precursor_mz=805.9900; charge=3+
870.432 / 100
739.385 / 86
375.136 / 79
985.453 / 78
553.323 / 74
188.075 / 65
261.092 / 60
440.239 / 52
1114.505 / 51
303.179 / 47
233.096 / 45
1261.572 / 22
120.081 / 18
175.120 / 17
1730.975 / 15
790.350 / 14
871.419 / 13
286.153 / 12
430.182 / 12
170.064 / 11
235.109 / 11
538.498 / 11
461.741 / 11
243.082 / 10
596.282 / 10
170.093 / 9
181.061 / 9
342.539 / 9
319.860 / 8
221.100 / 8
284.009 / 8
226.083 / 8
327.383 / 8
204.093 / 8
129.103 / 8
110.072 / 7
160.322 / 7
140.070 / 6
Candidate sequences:
  MENMDDTSGSSFEDMGELHQR - 99%
Chemical formula: C95H146N28O40S3; Calculated mass: 2414.9413 Da; Intensity explained: 76%; Cleavages seen: 12 of 20; Order not shown by the fragments: M1-E2, M4-T7, S8-S11, G16-E17
Marked peaks: y1 +R at 175.120; y2 +Q at 303.179; y3 +H at 440.239; y4 +L at 553.323; y6 +GE at 739.385; y7 +M at 870.432; y8 +D at 985.453; y9 +E at 1114.505; y10 +F at 1261.572; y14^2 at 790.350; b2 +ME at 261.092; b3 +N at 375.136; y2-NH3 at 286.153; b2-H2O at 243.082; a2 at 233.096; internal SF at 235.109; imm H at 110.072; imm F at 120.081

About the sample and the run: Organism(s): Homo sapiens. Fragmentation = HCD.